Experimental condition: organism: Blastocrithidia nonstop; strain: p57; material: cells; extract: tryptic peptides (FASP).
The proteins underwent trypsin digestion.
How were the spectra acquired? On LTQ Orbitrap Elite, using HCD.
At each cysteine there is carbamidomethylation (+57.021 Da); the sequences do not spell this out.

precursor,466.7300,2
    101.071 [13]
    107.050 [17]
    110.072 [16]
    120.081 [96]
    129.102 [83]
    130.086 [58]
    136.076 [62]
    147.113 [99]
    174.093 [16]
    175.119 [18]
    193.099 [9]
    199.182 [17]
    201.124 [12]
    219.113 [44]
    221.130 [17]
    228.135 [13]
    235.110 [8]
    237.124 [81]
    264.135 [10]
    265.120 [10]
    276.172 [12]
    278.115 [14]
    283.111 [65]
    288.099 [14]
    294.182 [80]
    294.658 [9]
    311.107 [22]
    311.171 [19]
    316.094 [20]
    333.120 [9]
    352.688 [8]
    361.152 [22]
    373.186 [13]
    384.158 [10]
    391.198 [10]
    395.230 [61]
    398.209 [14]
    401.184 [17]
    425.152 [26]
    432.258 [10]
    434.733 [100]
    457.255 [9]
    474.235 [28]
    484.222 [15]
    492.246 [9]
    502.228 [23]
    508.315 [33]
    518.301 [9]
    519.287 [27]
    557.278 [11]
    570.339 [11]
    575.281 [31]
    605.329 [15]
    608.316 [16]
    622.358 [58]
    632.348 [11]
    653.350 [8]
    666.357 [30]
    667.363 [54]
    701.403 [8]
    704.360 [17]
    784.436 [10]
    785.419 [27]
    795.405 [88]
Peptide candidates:
- M(+15.99)YNLTFK (firm)
Formula: C43H65N9O12S
Monoisotopic mass: 931.4473 Da
Error: -2.0 ppm
Intensity explained: 55%
Backbone bonds with an ion: 6 of 6
Annotation: Imm-F at 120.081 | y1-H2O at 129.102 | y1-NH3 at 130.086 | Imm-Y at 136.076 | y1 at 147.113 | y2-H2O at 276.172 | a2 at 283.111 | y2 at 294.182 | b2 at 311.107 | b3-CH4SO at 361.152 | internal YNL at 391.198 | y3 at 395.230 | b3 at 425.152 | precursor-CH4SO(2+) at 434.733 | b4-CH4SO at 474.235 | internal YNLT at 492.246 | y4 at 508.315 | b5-CH4SO at 575.281 | y5-NH3 at 605.329 | y5 at 622.358 | y6 at 785.419